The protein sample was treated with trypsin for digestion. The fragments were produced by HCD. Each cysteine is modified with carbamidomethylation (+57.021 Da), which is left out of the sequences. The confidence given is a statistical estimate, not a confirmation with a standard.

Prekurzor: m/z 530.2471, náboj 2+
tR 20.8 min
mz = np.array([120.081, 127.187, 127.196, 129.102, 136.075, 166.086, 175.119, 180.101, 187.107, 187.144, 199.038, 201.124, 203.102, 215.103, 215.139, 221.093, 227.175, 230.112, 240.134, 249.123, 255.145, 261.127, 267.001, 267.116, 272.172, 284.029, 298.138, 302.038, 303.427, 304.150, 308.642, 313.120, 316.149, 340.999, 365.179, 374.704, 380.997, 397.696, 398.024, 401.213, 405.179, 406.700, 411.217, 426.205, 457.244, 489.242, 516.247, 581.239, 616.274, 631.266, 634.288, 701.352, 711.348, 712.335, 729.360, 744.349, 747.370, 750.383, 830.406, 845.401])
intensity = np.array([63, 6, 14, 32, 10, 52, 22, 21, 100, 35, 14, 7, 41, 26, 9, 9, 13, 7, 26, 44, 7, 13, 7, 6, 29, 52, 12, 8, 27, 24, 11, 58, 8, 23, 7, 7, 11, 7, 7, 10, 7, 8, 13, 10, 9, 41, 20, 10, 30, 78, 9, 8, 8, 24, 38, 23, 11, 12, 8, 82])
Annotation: y1 = 175.12, y2 = 272.17, y3 = 401.21, y4 = 516.25, y5 = 631.27, y6 = 744.35, y7 = 845.40, b2 = 215.10, b3 = 316.15, y2-NH3 = 255.15, b3-H2O = 298.14, b4-H2O = 411.22, a2 = 187.11
Top candidate: DVTIDDEPR (probable)
Modifications: none; Calculated monoisotopic mass: 1058.4880 Da; Precursor error: -7.9 ppm; Cleavages seen: 7 of 8; Neutral mass: 1058.480 Da; Peptide ends: one end was not made by the enzyme; Residues the ladder does not order: D1-V2